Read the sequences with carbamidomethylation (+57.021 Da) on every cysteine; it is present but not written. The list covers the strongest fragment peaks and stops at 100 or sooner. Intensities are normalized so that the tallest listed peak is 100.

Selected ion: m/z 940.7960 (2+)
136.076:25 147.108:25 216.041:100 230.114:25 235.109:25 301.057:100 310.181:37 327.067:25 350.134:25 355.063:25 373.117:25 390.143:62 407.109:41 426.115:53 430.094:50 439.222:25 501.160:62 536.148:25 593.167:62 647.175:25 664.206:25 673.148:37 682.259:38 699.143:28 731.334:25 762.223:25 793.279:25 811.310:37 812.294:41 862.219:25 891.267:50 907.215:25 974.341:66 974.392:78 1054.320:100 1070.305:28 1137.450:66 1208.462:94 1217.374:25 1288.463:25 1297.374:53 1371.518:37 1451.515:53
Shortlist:
#1 YGEY(+79.97)AYY(+79.97)EY(+79.97)EYK (65%)
#2 Y(+79.97)GEYAYY(+79.97)EY(+79.97)EYK (20%)
Same sequence; the site is what is uncertain.
Peak assignments (top candidate): 310.18 -> y2 +YK, 439.22 -> y3 +E, 682.26 -> y4 +Y(+79.97), 811.31 -> y5 +E, 1054.32 -> y6 +Y(+79.97), 1217.37 -> y7 +Y, 350.13 -> b3 +YGE, 593.17 -> b4 +Y(+79.97), 664.21 -> b5 +A, 1070.31 -> b7 +YY(+79.97), 793.28 -> y5-H2O, 536.15 -> internal-YY(+79.97)E, 136.08 -> immonium Y

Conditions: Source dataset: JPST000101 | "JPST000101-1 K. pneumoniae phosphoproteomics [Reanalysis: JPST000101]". The biological source of the sample is Klebsiella pneumoniae. Experimental condition: extract: phosphopeptide enrichment. Proteins were subjected to digestion with trypsin. Acquisition instrument: TripleTOF 5600.